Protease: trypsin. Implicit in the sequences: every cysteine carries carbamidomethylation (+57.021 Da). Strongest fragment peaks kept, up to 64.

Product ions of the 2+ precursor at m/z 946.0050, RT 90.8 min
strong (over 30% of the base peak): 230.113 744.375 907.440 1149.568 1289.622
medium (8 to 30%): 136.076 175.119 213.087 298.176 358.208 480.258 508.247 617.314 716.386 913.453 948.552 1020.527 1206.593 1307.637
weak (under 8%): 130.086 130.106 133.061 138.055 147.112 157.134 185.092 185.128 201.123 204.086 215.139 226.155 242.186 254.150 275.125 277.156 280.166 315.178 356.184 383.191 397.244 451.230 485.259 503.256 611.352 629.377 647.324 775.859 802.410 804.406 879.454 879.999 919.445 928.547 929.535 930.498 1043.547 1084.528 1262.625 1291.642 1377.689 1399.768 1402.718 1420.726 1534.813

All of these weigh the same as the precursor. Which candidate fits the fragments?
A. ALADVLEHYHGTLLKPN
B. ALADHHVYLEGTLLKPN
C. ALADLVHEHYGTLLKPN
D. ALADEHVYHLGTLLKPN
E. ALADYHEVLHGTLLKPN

ALADHHVYLEGTLLKPN, listed as B. The b and y ions that match come to 8 for A, 12 for B, 8 for C, 8 for D and 8 for E.

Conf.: 99%
Fragment assignments: 133.061: y1 | 136.076: imm Y | 157.134: a2 | 185.128: b2 | 213.087: y2-NH3 | 215.139: internal TL | 226.155: internal KP | 230.113: y2 | 242.186: internal LK | 275.125: internal HH | 277.156: internal YL | 358.208: y3 | 480.258: a5 | 508.247: b5 | 716.386: a7 | 744.375: b7 | 907.440: b8 | 1020.527: b9 | 1149.568: b10 | 1206.593: b11 | 1289.622: b12-H2O | 1307.637: b12 | 1402.718: b13-H2O | 1420.726: b13